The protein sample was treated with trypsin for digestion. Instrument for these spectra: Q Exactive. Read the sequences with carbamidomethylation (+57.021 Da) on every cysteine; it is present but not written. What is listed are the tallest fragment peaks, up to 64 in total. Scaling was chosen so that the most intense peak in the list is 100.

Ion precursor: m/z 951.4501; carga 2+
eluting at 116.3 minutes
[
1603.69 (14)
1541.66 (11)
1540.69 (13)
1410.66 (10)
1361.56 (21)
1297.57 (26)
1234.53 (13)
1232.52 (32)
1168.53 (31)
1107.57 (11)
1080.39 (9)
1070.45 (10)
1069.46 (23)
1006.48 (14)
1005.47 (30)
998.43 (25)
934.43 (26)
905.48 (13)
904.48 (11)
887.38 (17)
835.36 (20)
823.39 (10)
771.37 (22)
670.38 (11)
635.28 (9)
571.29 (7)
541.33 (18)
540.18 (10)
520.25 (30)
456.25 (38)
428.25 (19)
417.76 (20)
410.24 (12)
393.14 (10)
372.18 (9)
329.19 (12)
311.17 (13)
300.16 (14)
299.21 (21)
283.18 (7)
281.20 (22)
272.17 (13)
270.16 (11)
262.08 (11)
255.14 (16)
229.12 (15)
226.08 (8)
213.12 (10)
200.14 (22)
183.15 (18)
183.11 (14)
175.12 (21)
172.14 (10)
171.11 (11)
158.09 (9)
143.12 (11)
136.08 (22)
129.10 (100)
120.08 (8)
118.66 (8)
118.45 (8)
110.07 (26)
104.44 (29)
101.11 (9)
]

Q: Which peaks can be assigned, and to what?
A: 175.12 -> y1 | 272.17 -> y2 | 520.25 -> y4 | 635.28 -> y5 | 835.36 -> y7 | 998.43 -> y8 | 1069.46 -> y9 | 1232.52 -> y10 | 1361.56 -> y11 | 1603.69 -> y13 | 200.14 -> b2 | 299.21 -> b3 | 428.25 -> b4 | 541.33 -> b5 | 670.38 -> b6 | 904.48 -> b8 | 158.09 -> y1-17 | 255.14 -> y2-17 | 456.25 -> y4-64 | 771.37 -> y7-64 | 934.43 -> y8-64 | 1005.47 -> y9-64 | 1168.53 -> y10-64 | 1297.57 -> y11-64 | 1410.66 -> y12-64 | 183.11 -> b2-17 | 281.20 -> b3-18 | 410.24 -> b4-18 | 101.11 -> a1 | 172.14 -> a2 | 300.16 -> internal-AVE | 372.18 -> internal-ELE | 136.08 -> Y immonium | 905.48 -> b8 13C

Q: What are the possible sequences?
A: KAVELEYAYAEDTM(+15.99)PR [99%]

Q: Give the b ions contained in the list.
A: b2, b3, b4, b5, b6 and b8.